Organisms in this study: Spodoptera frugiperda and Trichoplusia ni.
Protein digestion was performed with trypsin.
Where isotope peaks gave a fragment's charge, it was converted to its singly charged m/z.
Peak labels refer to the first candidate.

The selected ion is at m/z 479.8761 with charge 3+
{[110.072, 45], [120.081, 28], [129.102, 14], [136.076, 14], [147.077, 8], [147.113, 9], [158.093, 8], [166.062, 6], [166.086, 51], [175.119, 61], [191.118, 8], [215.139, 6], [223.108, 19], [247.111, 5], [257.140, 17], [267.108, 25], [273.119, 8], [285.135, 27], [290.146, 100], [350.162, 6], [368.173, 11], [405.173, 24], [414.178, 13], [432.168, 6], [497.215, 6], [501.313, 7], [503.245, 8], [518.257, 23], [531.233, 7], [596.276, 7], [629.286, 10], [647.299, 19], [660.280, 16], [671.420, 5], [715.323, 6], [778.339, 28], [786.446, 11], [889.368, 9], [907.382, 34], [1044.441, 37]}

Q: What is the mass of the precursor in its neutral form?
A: It comes to 1436.606 Da, via (m/z − 1.00728) × 3.

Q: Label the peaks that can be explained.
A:
110.07  imm. H
120.08  imm. F
158.09  y_1-17
175.12  y_1
247.11  b_2
257.14  int. FH-28
267.11  int. HE
273.12  y_2-17
285.14  int. FH
290.15  y_2
405.17  y_3
414.18  int. FHE
432.17  int. M(+15.99)FH
503.25  a_4
518.26  y_4
531.23  b_4
629.29  y_5-18
647.30  y_5
660.28  b_5
778.34  y_6
889.37  y_7-18
907.38  y_7
1044.44  y_8

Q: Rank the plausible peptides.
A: VM(+15.99)FHEMELDDR
Conf.: near certain, 99%

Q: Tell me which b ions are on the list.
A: b2, b4 and b5.

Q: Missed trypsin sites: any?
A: No missed sites.